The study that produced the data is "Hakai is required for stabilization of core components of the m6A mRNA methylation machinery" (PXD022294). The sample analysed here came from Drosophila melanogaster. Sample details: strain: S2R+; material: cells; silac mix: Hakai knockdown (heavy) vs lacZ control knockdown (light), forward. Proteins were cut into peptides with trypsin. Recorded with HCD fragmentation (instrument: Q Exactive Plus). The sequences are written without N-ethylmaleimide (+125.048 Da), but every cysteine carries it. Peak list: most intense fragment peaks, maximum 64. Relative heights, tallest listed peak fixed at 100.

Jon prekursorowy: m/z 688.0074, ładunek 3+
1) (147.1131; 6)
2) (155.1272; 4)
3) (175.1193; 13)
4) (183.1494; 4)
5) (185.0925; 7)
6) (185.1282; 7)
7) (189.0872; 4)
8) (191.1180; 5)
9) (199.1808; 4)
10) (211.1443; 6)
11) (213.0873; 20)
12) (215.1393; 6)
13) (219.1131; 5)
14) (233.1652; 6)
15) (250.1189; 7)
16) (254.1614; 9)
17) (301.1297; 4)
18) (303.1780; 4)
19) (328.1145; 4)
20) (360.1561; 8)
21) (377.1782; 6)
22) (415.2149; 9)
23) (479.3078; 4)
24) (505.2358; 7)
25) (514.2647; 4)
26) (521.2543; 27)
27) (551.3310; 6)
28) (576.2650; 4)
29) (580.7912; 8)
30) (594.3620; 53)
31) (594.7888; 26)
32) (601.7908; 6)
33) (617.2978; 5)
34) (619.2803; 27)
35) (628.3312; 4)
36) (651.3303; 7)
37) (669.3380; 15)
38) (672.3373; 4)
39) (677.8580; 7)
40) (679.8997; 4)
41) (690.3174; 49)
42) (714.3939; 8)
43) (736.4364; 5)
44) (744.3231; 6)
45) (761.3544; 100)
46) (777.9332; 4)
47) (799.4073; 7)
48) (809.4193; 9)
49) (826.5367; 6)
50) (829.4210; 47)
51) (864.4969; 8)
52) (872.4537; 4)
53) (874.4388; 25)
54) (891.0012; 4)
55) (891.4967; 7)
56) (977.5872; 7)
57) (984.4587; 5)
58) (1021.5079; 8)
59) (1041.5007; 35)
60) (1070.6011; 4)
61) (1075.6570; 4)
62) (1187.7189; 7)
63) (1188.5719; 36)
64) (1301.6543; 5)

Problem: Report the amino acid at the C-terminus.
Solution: Arginine, i.e. R.

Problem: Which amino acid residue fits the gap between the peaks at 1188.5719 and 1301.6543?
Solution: The two peaks differ by 113.0824; this matches leucine or isoleucine (L/I), residue mass 113.0841.

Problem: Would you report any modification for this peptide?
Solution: No modification to report.

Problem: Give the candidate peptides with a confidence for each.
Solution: PRPSIYDPDFIAANQSDR 99%

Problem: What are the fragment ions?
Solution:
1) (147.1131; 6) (?)
2) (155.1272; 4) (?)
3) (175.1193; 13) (y(1))
4) (183.1494; 4) (?)
5) (185.0925; 7) (internal PS)
6) (185.1282; 7) (internal IA)
7) (189.0872; 4) (?)
8) (191.1180; 5) (?)
9) (199.1808; 4) (?)
10) (211.1443; 6) (?)
11) (213.0873; 20) (internal DP)
12) (215.1393; 6) (?)
13) (219.1131; 5) (?)
14) (233.1652; 6) (?)
15) (250.1189; 7) (?)
16) (254.1614; 9) (b(2))
17) (301.1297; 4) (?)
18) (303.1780; 4) (?)
19) (328.1145; 4) (internal DPD)
20) (360.1561; 8) (y(3)-NH3)
21) (377.1782; 6) (y(3))
22) (415.2149; 9) (b(7)^2+)
23) (479.3078; 4) (?)
24) (505.2358; 7) (y(4))
25) (514.2647; 4) (?)
26) (521.2543; 27) (b(9)^2+)
27) (551.3310; 6) (b(5))
28) (576.2650; 4) (internal PSIYD)
29) (580.7912; 8) (?)
30) (594.3620; 53) (?)
31) (594.7888; 26) (b(10)^2+)
32) (601.7908; 6) (?)
33) (617.2978; 5) (y(11)^2+)
34) (619.2803; 27) (y(5))
35) (628.3312; 4) (?)
36) (651.3303; 7) (b(11)^2+)
37) (669.3380; 15) (?)
38) (672.3373; 4) (?)
39) (677.8580; 7) (?)
40) (679.8997; 4) (?)
41) (690.3174; 49) (y(6))
42) (714.3939; 8) (b(6))
43) (736.4364; 5) (?)
44) (744.3231; 6) (y(7)-NH3)
45) (761.3544; 100) (y(7))
46) (777.9332; 4) (?)
47) (799.4073; 7) (?)
48) (809.4193; 9) (?)
49) (826.5367; 6) (?)
50) (829.4210; 47) (b(7))
51) (864.4969; 8) (?)
52) (872.4537; 4) (?)
53) (874.4388; 25) (y(8))
54) (891.0012; 4) (?)
55) (891.4967; 7) (?)
56) (977.5872; 7) (?)
57) (984.4587; 5) (?)
58) (1021.5079; 8) (y(9))
59) (1041.5007; 35) (b(9))
60) (1070.6011; 4) (?)
61) (1075.6570; 4) (?)
62) (1187.7189; 7) (?)
63) (1188.5719; 36) (b(10))
64) (1301.6543; 5) (b(11))

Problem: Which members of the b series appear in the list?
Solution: b2, b5, b6, b7, b9, b10 and b11.

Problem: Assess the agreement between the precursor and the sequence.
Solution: The m/z should be 688.0045 in theory, so the error is +4.3 ppm.

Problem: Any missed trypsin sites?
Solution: No missed sites.

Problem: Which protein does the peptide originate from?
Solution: Inositol-3-phosphate synthase (Inos, O97477), residues 177 to 194.